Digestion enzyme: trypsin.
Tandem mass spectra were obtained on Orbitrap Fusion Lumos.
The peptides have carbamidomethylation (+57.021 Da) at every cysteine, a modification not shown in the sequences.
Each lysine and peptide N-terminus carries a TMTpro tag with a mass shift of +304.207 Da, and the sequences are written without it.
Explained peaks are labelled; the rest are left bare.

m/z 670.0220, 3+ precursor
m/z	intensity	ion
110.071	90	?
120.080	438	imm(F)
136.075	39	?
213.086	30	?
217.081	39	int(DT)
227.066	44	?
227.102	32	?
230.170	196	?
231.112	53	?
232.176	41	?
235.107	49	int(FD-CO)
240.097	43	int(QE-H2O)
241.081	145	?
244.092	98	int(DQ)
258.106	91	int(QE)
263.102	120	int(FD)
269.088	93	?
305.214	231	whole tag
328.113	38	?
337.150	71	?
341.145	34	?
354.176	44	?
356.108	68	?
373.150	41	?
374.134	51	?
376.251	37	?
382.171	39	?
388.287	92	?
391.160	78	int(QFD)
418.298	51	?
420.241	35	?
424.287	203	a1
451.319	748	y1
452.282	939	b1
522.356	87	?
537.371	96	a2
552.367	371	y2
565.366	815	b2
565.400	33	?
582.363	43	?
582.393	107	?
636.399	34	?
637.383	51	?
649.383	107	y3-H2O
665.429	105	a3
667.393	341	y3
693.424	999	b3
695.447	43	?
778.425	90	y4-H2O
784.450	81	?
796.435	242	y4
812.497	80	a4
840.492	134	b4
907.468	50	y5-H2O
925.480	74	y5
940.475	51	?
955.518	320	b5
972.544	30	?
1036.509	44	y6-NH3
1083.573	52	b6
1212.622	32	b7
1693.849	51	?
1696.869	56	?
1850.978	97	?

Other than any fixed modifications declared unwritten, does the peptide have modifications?
No, nothing to report.

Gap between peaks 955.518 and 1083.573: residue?
The residue matching the gap of 128.055 is glutamine (Q), residue mass 128.059.

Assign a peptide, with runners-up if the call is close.
FIQFDQEEDTK, probability 0.99